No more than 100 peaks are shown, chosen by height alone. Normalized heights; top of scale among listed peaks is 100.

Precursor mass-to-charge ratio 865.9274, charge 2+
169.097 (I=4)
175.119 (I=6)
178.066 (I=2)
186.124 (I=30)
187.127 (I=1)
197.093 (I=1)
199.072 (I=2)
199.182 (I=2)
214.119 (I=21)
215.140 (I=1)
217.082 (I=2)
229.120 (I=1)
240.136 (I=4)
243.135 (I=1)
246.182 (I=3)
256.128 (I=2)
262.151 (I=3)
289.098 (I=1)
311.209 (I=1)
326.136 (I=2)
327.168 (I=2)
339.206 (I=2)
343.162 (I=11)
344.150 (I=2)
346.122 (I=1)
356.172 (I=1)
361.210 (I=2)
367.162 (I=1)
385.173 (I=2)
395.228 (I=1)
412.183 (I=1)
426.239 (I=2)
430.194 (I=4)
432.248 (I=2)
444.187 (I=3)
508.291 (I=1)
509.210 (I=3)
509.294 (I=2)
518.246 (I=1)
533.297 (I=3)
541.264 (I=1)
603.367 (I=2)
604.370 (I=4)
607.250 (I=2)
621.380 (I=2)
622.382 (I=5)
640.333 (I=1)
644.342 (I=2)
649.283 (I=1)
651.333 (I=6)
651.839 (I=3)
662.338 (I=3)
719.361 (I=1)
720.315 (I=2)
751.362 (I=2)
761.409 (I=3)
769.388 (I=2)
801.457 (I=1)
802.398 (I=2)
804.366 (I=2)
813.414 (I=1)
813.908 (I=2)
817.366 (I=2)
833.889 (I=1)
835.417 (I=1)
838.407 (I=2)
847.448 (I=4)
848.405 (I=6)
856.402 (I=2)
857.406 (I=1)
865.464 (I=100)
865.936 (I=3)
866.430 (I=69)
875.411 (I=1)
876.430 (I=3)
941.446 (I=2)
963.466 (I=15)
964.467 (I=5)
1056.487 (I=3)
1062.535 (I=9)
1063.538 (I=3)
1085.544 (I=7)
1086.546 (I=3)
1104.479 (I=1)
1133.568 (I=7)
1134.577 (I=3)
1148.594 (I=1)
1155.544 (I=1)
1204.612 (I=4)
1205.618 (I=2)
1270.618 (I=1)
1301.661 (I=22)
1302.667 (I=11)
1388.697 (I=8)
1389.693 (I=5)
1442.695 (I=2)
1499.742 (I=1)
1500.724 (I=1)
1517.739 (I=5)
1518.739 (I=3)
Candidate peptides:
- NVESPAAVSDVETADVK (near certain)
Modified residues: none; Formula: C72H119N19O30; Monoisotopic mass: 1729.8370 Da; Share of listed intensity explained: 45%; Cleavages seen: 14 of 16; Organism: Bombyx mori; Precursor neutral mass: 1729.840 Da; Order taken from the database: N1-V2, V16-K17
Fragment matches: y2 246.182 | y3 361.210 | y4 432.248 | y5 533.297 | y6 662.338 | y7 761.409 | y8 876.430 | y9 963.466 | y10 1062.535 | y11 1133.568 | y12 1204.612 | y13 1301.661 | y13 2+ 651.333 | y14 1388.697 | y15 1517.739 | b2 214.119 | b3 343.162 | b4 430.194 | y15-H2O 1499.742 | y15-NH3 1500.724 | b2-NH3 197.093 | b3-NH3 326.136 | b4-H2O 412.183 | b8-NH3 751.362 | b9-NH3 838.407 | a2 186.124 | internal PA 169.097 | internal ES-H2O 199.072 | internal ES 217.082 | internal VE 229.120 | internal PAA 240.136 | internal SPA 256.128 | internal SPAA 327.168 | internal PAAV 339.206 | internal ESPA 385.173 | internal PAAVS 426.239 | internal PAAVSD 541.264 | a2 13C 187.127 | y13 2+ 13C 651.839 | y9 13C 964.467 | y10 13C 1063.538 | y11 13C 1134.577 | y12 13C 1205.618 | y13 13C 1302.667 | y14 13C 1389.693 | y15 13C 1518.739

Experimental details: The sample material stems from Bombyx mori. Sample conditions: material: whole animal; time: pupa, day 3 post-pupation; stage: pupa. Proteins were proteolysed with trypsin. Precursors were fragmented using HCD; instrument: Orbitrap Exploris 480.